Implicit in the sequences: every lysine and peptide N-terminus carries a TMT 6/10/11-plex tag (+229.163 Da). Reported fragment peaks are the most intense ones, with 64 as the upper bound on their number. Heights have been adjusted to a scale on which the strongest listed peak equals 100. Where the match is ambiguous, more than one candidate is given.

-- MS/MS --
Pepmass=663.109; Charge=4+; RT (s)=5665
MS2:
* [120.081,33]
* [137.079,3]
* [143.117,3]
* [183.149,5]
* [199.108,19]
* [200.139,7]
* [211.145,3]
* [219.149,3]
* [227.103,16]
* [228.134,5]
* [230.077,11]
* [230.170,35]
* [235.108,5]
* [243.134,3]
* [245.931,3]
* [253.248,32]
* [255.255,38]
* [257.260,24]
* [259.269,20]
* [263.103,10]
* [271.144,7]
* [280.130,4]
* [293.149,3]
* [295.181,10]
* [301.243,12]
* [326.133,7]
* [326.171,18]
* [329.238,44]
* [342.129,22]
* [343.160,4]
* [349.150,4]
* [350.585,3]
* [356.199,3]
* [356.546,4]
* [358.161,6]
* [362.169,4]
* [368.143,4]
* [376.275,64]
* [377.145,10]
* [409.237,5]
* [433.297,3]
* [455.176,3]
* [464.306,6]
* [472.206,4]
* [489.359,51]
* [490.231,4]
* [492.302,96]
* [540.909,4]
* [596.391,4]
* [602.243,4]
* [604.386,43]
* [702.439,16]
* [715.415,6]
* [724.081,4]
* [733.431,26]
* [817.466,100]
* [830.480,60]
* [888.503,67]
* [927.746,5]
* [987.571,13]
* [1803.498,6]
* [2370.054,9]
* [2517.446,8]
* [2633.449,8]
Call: VYPLDAVFDNLEDVPEDIK (secure, 99%)
Mods: only the fixed ones; Chemical formula: C116[13C]8H191N23[15N]2O38; Explained intensity: 78%; Backbone bonds with an ion: 11 of 18; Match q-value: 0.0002
Annotated peaks: 120.081: Imm-F, 183.149: PL-CO internal, 199.108: PE-CO internal, 200.139: NL-CO internal, 211.145: PL internal, 227.103: PE internal, 228.134: NL internal, 230.077: DN internal, 230.170: tag ion, 235.108: FD-CO internal, 243.134: LE internal, 263.103: FD internal, 301.243: a1, 326.171: PLD internal, 329.238: b1, 342.129: PED internal, 343.160: DNL internal, 358.161: LED internal, 362.169: VFD internal, 376.275: y1, 377.145: FDN internal, 464.306: a2, 472.206: DNLE internal, 489.359: y2, 490.231: FDNL internal, 492.302: b2, 604.386: y3, 702.439: b4, 715.415: y4-H2O, 733.431: y4, 817.466: b5, 830.480: y5, 888.503: b6, 987.571: b7

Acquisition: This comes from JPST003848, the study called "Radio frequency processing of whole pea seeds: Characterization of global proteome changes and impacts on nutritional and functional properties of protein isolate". Material from Lathyrus oleraceus subsp. oleraceus was analysed. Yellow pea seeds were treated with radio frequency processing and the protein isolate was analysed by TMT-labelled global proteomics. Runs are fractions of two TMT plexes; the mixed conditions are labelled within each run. Sample details: material: seed protein isolate. The peptides come from proteins digested with trypsin. Recorded on Q Exactive.